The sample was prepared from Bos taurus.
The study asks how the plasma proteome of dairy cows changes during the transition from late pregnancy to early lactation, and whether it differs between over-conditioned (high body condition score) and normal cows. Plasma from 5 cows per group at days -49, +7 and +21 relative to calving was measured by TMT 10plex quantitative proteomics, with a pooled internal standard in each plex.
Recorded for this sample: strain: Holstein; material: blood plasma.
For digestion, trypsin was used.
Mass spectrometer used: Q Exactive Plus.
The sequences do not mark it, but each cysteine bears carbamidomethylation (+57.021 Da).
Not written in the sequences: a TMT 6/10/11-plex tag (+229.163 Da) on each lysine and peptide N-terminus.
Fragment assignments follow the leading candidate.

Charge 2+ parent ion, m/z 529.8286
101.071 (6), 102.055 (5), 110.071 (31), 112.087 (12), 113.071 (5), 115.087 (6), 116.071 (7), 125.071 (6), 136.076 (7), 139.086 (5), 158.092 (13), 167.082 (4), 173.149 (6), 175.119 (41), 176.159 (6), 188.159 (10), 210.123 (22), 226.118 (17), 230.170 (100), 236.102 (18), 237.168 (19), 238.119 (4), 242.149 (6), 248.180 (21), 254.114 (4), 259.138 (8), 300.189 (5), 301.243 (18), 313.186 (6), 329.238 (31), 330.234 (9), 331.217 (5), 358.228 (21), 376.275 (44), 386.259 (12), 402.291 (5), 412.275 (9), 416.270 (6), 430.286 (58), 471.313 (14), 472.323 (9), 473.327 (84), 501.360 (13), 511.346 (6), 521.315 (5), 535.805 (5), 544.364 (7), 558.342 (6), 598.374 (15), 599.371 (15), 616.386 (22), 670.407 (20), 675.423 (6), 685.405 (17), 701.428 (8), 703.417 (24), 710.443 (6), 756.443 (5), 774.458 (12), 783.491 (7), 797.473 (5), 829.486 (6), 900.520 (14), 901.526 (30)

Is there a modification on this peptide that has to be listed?
No modification to report.

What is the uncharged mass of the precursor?
Multiplying (m/z − 1.00728) by 2 gives a neutral mass of 1057.643 Da.

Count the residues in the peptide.
7 residues.

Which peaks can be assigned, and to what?
175.119 y1 +R | 701.428 y6 | 358.228 b1 +Q | 471.313 b2 +L | 599.371 b3 +Q | 670.407 b4 +A | 783.491 b5 +L | 158.092 y1-NH3 | 259.138 y2-NH3 | 330.234 a1 | 521.315 parent-NH3++ | 101.071 Q immonium | 112.087 R-NH3 immonium | 230.170 cleaved tag

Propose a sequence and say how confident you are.
1. QLQALTR: 99%

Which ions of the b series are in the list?
b1, b2, b3, b4 and b5.

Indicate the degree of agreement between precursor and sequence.
A theoretical m/z of 529.8296 puts the error at -1.9 ppm.

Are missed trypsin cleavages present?
No missed sites.